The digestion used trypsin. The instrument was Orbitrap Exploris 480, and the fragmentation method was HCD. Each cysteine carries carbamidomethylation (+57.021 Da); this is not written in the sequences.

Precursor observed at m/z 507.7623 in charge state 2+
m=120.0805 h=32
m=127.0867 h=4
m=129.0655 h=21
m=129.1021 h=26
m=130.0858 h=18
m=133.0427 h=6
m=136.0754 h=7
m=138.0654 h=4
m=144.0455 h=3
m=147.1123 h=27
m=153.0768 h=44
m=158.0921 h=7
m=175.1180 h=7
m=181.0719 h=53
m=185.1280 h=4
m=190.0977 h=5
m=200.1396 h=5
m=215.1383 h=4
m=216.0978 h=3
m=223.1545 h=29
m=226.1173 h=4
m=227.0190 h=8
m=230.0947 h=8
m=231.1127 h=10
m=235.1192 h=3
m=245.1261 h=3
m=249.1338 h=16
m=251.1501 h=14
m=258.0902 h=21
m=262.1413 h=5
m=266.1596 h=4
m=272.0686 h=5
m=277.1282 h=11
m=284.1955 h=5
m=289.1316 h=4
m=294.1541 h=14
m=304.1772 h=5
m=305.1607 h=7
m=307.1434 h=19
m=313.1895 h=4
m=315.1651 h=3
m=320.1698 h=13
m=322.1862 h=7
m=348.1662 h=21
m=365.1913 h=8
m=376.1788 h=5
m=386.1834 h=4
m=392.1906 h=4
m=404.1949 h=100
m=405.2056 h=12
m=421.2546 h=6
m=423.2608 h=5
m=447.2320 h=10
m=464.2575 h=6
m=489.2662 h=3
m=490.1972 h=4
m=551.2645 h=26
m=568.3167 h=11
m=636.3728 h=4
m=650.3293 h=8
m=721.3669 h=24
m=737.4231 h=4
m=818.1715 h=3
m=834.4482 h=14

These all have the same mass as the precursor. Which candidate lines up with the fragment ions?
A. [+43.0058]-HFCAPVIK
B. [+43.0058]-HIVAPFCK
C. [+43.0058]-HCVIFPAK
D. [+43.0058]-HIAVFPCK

Choice D, [+43.0058]-HIAVFPCK. Matched fragment ions of the b and y series: 3 for A, 8 for B, 4 for C and 11 for D.

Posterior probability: 90%
Annotation: 120.0805 = immonium F | 129.1021 = y1-H2O | 130.0858 = y1-NH3 | 133.0427 = immonium C(cam) | 147.1123 = y1 | 153.0768 = a1 | 181.0719 = b1 | 185.1280 = internal IA | 230.0947 = internal PC-CO | 245.1261 = internal FP | 258.0902 = internal PC | 266.1596 = a2 | 284.1955 = internal IAV | 289.1316 = y2-H2O | 294.1541 = b2 | 307.1434 = y2 | 365.1913 = b3 | 386.1834 = y3-H2O | 404.1949 = y3 | 464.2575 = b4 | 551.2645 = y4 | 650.3293 = y5 | 721.3669 = y6 | 834.4482 = y7